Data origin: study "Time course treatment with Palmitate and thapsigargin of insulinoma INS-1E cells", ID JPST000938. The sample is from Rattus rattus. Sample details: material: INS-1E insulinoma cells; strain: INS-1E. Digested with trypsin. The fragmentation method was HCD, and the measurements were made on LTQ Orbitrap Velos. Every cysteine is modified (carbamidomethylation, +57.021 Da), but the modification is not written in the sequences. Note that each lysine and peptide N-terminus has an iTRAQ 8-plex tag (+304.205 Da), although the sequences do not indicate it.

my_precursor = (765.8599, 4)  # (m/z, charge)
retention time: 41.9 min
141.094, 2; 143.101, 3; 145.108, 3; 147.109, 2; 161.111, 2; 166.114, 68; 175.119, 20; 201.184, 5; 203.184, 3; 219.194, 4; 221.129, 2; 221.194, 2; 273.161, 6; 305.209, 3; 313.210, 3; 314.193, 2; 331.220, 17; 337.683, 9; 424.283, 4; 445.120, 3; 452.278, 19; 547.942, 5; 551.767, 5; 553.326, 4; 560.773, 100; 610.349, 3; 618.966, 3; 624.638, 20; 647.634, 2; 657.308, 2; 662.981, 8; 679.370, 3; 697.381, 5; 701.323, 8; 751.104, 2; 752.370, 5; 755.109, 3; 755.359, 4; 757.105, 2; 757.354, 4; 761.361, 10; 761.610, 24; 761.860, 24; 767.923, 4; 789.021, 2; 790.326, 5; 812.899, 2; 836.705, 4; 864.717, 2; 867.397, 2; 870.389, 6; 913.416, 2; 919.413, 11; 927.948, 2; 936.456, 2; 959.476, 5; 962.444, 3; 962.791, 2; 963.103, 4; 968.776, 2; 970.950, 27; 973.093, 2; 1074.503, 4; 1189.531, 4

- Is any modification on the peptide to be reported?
  Negative.

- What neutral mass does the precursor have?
  3059.410 Da, where the mass equals 4 times (m/z − 1.00728).

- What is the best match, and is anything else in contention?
  FTGSFDDDTELHRDPYGEEVDRR 99%

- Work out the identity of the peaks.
  175.119 is y1, 331.220 is y2, 166.114 is y2++, 273.161 is y4++, 337.683 is y5++, 560.773 is y9++, 547.942 is y13+++, 936.456 is y15++, 624.638 is y15+++, 662.981 is y16+++, 701.323 is y17+++, 836.705 is y21+++, 870.389 is y22+++, 452.278 is b1, 553.326 is b2, 610.349 is b3, 697.381 is b4, 959.476 is b6, 1074.503 is b7, 1189.531 is b8, 970.950 is b14++, 647.634 is b14+++, 313.210 is y2-H2O, 314.193 is y2-NH3, 551.767 is y9-H2O++, 812.899 is y13-NH3++, 927.948 is y15-NH3++, 679.370 is b4-H2O, 962.444 is b14-NH3++, 424.283 is a1, 761.361 is p-H2O++++, 761.610 is p-NH3++++, 305.209 is whole tag, 761.860 is p-NH3++++ iso1

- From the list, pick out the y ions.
  y1, y2, y4, y5, y9, y13, y15, y16, y17, y21 and y22.

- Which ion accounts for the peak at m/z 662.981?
  Peak at m/z 662.981, assigned y16+++: the last 16 residues (DTELHRDPYGEEVDRR), charge 3+.